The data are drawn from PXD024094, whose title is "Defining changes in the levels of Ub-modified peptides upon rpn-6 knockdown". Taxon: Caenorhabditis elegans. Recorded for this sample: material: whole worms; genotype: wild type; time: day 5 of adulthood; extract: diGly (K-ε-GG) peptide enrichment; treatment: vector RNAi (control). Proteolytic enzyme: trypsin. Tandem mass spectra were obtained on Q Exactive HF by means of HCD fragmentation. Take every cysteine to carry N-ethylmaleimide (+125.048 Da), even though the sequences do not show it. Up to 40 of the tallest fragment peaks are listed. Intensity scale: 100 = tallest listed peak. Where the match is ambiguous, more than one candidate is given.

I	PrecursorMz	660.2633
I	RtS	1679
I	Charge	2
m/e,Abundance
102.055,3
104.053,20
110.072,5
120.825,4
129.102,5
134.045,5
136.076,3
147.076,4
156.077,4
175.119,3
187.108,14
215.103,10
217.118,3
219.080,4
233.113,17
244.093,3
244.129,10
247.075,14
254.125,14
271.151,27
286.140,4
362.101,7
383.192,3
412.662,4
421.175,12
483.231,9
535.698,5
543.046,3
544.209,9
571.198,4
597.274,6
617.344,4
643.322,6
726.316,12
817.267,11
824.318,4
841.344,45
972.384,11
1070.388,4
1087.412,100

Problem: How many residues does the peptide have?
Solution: Its length is 11 residues.

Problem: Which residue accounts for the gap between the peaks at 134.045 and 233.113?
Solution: Subtraction gives 99.068, which matches the residue mass of valine (V) (99.068).

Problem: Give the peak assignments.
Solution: y1 +D 134.045 | y2 +V 233.113 | b2 +NR 271.151 | b4 +PD 483.231 | b5 +N 597.274 | b6 +E 726.316 | b7 +D 841.344 | b7++ 421.175 | b8 +M 972.384 | b9 +D 1087.412 | b9++ 544.209 | y2-H2O 215.103 | b2-NH3 254.125 | b7-NH3 824.318 | b7-NH3++ 412.662 | b9-NH3 1070.388 | b9-NH3++ 535.698 | DM-CO internal 219.080 | NE internal 244.093 | DM internal 247.075 | DMD internal 362.101 | PDNED internal 571.198 | imm(E) 102.055 | imm(M) 104.053

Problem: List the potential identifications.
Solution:
#1 NRPDNEDMDVD, probability 0.99

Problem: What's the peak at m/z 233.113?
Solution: m/z 233.113 is y2: the last 2 residues (VD), charge 1+.

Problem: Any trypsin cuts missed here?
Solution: Count: 0.